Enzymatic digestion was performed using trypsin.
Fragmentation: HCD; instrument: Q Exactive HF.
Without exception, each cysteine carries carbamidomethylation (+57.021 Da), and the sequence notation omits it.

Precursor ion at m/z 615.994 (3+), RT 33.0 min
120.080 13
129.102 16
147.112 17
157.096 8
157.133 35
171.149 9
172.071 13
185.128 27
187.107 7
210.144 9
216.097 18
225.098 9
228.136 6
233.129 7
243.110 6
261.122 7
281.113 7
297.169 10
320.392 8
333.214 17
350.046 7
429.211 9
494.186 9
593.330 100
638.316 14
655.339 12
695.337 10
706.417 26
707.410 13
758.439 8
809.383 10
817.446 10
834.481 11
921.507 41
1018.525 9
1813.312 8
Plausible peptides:
- ALENAGVGNVSQLPYSVK (fairly confident)
Calculated monoisotopic mass: 1844.9632 Da | Intensity explained: 80% | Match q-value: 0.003 | Stretches of unproven order: A1-L2, E3-V7, G8-V10, P14-Y15, S16-V17
Fragment ions: y5 593.33 | y8 921.51 | a2 157.13 | b2 185.13 | y6 706.42 | internal SQ 216.10 | y3 333.21 | y1 147.11 | y1-H2O 129.10 | b7-NH3 638.32 | internal GN 172.07 | b7 655.34 | y7 834.48 | y7-NH3 817.45 | b9-NH3 809.38 | y5^2+ 297.17 | b8-NH3 695.34 | internal NVSQ 429.21 | internal GV 157.10 | internal PY-CO 233.13 | internal PY 261.12 | internal VS 187.11 | internal NAG 243.11 | internal AGV 228.14